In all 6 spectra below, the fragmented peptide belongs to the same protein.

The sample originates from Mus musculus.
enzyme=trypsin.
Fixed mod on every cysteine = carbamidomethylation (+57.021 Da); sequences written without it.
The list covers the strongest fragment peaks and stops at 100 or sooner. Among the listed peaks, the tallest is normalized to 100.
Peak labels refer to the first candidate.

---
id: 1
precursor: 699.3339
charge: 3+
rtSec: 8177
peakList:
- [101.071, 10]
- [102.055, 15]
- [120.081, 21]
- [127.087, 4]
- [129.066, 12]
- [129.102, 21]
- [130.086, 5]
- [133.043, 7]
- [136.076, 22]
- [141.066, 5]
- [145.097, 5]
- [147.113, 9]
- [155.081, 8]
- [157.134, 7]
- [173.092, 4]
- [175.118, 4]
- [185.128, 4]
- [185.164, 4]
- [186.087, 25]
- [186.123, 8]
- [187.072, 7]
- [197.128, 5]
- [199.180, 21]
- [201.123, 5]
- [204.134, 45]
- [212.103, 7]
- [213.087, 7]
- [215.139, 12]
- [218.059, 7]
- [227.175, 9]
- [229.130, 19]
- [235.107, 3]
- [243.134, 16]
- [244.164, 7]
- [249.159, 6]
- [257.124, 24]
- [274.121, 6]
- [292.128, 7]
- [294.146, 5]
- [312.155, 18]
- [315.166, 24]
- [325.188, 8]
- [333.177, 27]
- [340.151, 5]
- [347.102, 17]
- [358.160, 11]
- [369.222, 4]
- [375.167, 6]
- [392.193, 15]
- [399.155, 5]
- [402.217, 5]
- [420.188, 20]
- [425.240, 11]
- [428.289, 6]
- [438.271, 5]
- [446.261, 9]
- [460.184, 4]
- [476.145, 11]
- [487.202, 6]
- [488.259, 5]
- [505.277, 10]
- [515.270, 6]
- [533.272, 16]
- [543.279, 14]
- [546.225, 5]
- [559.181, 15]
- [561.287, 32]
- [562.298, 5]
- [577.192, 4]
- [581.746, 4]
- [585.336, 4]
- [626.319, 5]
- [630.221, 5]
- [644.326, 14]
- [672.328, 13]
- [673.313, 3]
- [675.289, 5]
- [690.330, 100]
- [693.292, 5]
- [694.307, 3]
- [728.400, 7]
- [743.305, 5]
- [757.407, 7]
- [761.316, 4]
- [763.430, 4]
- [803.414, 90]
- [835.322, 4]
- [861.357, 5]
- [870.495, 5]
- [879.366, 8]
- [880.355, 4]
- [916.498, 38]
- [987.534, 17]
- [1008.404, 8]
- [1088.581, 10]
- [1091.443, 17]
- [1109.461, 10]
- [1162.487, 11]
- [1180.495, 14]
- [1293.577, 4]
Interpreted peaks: a2 101.071, imm. E 102.055, b2 129.066, y1-H2O 129.102, y1-NH3 130.086, imm. C(cam) 133.043, imm. Y 136.076, int. TA-CO 145.097, y1 147.113, int. TA-H2O 155.081, int. AL-CO 157.134, int. TA 173.092, int. AL 185.128, b3 186.087, y2-H2O 186.123, int. GE 187.072, int. LI-CO 199.180, y2 204.134, int. IE-CO 215.139, int. CG 218.059, int. LI 227.175, a4 229.130, int. AY 235.107, int. IE 243.134, b4 257.124, int. IC 274.121, int. GAY 292.128, y3-H2O 315.166, y3 333.177, int. IES[+27.9949]-H2O 340.151, int. CGE 347.102, int. IES[+27.9949] 358.160, a5 392.193, b5 420.188, y4 446.261, int. ICGE 460.184, int. CGEE 476.145, int. ES[+27.9949]IE 487.202, a6 505.277, b6 533.272, y5-H2O 543.279, y5 561.287, b7-H2O 675.289, y6 690.330, y7 803.414, b9-H2O 861.357, b9 879.366, y8 916.498, y9 987.534, b10 1008.404, y10 1088.581, b11-H2O 1091.443, b11 1109.461, b12-H2O 1162.487, b12 1180.495, b13 1293.577
Sequence: GAGAYICGEETALIES[+27.9949]IEGK (high)

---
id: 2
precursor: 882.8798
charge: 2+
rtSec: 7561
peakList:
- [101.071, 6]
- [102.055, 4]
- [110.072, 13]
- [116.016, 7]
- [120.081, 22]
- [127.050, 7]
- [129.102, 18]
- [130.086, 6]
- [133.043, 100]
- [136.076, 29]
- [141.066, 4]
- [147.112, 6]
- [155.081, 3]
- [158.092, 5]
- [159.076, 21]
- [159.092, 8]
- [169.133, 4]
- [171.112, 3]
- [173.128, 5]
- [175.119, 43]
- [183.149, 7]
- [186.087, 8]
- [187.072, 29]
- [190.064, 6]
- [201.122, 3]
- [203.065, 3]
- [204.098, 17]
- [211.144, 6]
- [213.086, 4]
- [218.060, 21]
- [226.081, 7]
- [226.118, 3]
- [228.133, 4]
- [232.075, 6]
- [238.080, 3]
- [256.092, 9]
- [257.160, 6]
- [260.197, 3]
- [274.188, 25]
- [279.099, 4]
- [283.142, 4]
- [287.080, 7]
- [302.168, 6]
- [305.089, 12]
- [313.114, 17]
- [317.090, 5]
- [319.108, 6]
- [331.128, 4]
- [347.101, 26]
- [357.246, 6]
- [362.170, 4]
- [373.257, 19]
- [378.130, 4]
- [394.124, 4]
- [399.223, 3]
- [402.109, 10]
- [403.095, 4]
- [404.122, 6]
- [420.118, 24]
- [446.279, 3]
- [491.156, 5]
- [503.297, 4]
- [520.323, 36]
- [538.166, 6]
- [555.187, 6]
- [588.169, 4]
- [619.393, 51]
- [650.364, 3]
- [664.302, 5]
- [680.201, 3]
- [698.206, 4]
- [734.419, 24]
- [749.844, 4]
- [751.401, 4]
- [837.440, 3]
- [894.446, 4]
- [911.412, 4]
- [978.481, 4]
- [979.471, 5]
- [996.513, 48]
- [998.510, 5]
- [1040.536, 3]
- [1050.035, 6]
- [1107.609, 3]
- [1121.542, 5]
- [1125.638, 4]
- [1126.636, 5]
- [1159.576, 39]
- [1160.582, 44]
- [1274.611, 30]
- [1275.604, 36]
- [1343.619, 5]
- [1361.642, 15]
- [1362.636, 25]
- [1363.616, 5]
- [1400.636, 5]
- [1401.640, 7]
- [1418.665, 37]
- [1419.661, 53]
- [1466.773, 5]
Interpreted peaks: imm. F 120.081, imm. C(cam) 133.043, imm. Y 136.076, y1-NH3 158.092, a2 159.076, y1 175.119, b2 187.072, int. CG-CO 190.064, int. SD 203.065, int. CG 218.060, int. AC 232.075, y2-NH3 257.160, y2 274.188, int. DY 279.099, a3 319.108, b3 347.101, int. FDV 362.170, y3 373.257, int. DFD 378.130, int. DYD 394.124, b4 404.122, int. CGSD 420.118, b5 491.156, y4-NH3 503.297, y4 520.323, b6-H2O 588.169, y5 619.393, y6 734.419, y8 996.513, y9 1159.576, y9+i 1160.582, y10 1274.611, y10+i 1275.604, y11-H2O 1343.619, y11 1361.642, y11+i 1362.636, y12-H2O 1400.636, y12-NH3 1401.640, y12 1418.665, y12+i 1419.661
Sequence: N[+0.9840]ACGSDYDFDVFVVR (very high)

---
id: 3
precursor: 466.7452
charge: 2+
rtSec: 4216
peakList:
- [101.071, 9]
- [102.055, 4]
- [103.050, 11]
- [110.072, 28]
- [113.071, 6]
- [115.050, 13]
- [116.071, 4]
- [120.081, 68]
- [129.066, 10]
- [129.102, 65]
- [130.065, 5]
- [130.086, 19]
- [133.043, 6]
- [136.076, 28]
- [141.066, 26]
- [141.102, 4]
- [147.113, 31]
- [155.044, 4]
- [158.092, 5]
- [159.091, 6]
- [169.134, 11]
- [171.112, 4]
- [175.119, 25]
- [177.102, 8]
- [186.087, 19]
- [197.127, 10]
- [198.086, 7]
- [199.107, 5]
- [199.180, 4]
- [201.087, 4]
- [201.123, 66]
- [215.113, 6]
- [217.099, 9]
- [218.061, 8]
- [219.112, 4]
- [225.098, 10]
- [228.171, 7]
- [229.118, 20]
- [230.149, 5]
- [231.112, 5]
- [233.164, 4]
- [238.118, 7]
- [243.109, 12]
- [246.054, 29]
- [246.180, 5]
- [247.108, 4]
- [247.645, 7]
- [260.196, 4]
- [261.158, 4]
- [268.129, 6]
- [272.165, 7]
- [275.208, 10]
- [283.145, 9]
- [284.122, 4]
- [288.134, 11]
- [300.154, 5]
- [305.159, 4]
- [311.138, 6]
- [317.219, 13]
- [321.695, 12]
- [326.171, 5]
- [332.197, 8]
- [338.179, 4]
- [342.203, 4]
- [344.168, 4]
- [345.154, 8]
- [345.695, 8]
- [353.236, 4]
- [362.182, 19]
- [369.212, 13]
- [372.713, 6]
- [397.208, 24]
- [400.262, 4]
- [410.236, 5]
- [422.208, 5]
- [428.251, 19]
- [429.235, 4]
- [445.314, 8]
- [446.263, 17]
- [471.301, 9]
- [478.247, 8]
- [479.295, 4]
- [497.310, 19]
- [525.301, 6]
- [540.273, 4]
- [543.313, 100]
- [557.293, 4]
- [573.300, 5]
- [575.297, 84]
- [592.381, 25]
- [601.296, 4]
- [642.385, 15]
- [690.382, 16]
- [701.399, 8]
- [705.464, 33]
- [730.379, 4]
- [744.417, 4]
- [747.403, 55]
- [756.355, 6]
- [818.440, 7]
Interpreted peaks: b2 115.050, imm. F 120.081, y1-H2O 129.102, y1-NH3 130.086, y1 147.113, a3 158.092, b3 186.087, a4 215.113, b4-H2O 225.098, b4 243.109, y2 260.196, int. PT[+27.9949]G 284.122, int. T[+27.9949]GL 300.154, y3 317.219, y6^2 345.695, int. PT[+27.9949]GL 397.208, y4-H2O 428.251, y4-NH3 429.235, y4 446.263, y5-H2O 525.301, y5 543.313, y6 690.382, y7-NH3 730.379, y7 747.403, y8 818.440
Sequence: GGAGFPT[+27.9949]GLK (high)

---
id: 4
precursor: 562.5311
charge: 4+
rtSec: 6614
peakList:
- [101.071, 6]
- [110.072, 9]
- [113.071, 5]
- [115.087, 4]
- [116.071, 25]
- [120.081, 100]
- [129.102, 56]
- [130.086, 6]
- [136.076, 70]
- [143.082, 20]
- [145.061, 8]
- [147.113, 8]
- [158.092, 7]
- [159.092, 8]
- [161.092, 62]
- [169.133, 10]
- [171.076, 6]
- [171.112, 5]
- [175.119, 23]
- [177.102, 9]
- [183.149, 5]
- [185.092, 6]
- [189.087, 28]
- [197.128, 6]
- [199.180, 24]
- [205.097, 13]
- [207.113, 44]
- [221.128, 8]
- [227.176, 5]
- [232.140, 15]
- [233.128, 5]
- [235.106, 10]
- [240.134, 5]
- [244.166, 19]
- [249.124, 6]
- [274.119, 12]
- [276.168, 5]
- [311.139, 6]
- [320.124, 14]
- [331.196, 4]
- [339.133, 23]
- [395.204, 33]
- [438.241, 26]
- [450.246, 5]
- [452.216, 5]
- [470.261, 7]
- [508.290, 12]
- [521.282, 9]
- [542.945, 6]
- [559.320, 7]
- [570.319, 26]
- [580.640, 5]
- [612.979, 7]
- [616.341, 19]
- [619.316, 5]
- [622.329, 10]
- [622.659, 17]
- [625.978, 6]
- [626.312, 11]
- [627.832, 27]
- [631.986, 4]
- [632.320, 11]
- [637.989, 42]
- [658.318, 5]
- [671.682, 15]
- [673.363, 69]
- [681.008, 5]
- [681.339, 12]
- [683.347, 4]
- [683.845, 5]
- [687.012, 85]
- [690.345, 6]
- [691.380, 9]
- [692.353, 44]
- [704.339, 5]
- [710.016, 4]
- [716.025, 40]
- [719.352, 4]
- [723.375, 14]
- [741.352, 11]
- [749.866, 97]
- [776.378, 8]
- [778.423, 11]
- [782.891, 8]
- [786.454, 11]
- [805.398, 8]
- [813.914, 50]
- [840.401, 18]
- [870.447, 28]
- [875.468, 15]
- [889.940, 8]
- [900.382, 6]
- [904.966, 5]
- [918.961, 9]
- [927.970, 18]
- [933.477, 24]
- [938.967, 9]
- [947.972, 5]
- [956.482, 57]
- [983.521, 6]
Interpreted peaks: imm. F 120.081, imm. Y 136.076, y1-NH3 158.092, a2 161.092, b2-H2O 171.076, y1 175.119, int. FG-CO 177.102, b2 189.087, int. FG 205.097, int. SF-CO 207.113, int. FT-CO 221.128, y2 232.140, int. SF 235.106, int. FT 249.124, int. FGS[+27.9949] 320.124, y3 395.204, y4 508.290, y13^3 542.945, y9^2 570.319, y14^3 580.640, y10-NH3^2 619.316, y5 622.329, y10^2 627.832, y16^3 637.989, y11-H2O^2 683.347, y11-NH3^2 683.845, y17^3 687.012, y11^2 692.353, y18^3 716.025, y6 723.375, y12-NH3^2 741.352, y12^2 749.866, y13-NH3^2 805.398, y13^2 813.914, y7 870.447, y15-H2O^2 918.961, y15^2 927.970, y16-NH3^2 947.972, y16^2 956.482, y8 983.521
Sequence: TSFGS[+27.9949]LKDEDRIFTNLYGR (high)

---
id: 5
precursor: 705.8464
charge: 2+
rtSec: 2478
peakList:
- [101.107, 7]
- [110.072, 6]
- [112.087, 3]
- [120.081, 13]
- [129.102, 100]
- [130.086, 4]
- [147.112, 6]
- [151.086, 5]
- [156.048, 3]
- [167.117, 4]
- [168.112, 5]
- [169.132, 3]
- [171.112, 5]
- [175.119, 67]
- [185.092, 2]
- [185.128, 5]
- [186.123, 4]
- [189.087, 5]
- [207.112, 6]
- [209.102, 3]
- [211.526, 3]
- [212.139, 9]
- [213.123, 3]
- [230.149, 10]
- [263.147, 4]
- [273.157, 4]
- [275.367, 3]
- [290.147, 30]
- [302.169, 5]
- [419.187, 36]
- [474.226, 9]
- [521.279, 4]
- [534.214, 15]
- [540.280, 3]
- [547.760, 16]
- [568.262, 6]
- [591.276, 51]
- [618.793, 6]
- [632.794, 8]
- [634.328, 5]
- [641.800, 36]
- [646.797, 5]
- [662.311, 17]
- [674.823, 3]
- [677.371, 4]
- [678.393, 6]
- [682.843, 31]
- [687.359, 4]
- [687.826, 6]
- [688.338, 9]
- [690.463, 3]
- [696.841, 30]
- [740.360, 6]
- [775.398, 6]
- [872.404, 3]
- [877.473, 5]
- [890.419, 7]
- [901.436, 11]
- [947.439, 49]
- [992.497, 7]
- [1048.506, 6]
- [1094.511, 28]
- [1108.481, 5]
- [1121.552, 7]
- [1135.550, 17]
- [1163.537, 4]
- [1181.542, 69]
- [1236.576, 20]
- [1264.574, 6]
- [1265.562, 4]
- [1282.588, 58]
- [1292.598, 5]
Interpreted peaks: a1 101.107, imm. R-NH3 112.087, imm. F 120.081, y1 175.119, int. TS 189.087, b2-H2O 212.139, b2-NH3 213.123, b2 230.149, y2 290.147, y3 419.187, y8^2 474.226, b5 521.279, y4 534.214, y9^2 547.760, y10^2 591.276, b11^2 618.793, y11-H2O^2 632.794, y11^2 641.800, y5 662.311, p-H2O^2 696.841, y6 775.398, y7-H2O 872.404, b8 877.473, y7 890.419, y8 947.439, b9 992.497, y9 1094.511, b10 1121.552, y10-H2O 1163.537, y10 1181.542, b11 1236.576, y11-H2O 1264.574, y11-NH3 1265.562, y11 1282.588
Sequence: KTSFGS[+27.9949]LKDEDR (high)

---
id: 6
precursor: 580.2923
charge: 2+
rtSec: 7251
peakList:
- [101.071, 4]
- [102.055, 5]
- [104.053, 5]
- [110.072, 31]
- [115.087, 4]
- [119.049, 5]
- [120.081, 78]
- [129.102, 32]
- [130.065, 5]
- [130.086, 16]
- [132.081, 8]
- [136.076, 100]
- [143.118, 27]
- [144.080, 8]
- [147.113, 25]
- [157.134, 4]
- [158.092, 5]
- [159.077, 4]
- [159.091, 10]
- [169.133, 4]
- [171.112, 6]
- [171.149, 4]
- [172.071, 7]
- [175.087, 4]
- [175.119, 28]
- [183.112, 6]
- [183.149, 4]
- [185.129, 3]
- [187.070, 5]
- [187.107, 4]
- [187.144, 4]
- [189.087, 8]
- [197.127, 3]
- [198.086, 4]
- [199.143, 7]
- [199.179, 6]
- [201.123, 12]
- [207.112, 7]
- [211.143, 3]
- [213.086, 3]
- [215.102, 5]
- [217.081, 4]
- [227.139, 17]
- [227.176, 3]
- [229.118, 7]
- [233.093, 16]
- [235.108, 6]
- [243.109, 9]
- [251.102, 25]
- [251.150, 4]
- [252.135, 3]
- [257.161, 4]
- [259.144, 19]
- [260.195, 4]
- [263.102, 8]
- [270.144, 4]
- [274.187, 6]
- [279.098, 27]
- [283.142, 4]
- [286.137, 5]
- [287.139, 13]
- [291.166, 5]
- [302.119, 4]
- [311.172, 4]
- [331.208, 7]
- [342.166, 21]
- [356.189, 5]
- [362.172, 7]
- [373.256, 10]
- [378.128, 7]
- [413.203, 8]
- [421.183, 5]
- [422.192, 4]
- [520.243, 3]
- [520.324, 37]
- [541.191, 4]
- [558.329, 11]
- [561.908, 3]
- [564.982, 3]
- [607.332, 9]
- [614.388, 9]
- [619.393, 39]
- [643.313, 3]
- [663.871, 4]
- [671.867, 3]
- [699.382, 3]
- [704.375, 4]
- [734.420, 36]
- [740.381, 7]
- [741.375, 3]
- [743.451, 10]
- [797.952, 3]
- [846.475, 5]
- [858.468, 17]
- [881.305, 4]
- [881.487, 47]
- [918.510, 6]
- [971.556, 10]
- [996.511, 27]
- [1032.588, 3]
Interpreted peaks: imm. F 120.081, imm. Y 136.076, y1-NH3 158.092, int. VV-CO 171.149, y1 175.119, int. DV-CO 187.107, int. VV 199.143, int. DV 215.102, int. DF-CO 235.108, a2 251.102, y2-NH3 257.161, int. DF 263.102, y2 274.187, b2 279.098, int. FDV 362.172, y3 373.256, int. DFD 378.128, y4 520.324, b4 541.191, y5 619.393, y6 734.420, y7 881.487, y8 996.511
Sequence: YDFDVFVVR (very high)

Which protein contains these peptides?
NADH dehydrogenase [ubiquinone] flavoprotein 1, mitochondrial (Ndufv1, Q91YT0).

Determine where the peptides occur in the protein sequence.
KTSFGSLKDEDR (29-40), TSFGSLKDEDRIFTNLYGR (30-48), GGAGFPTGLK (89-98), NACGSDYDFDVFVVR (185-199), YDFDVFVVR (191-199), GAGAYICGEETALIESIEGK (200-219).

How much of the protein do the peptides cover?
65 out of 464 residues (14%).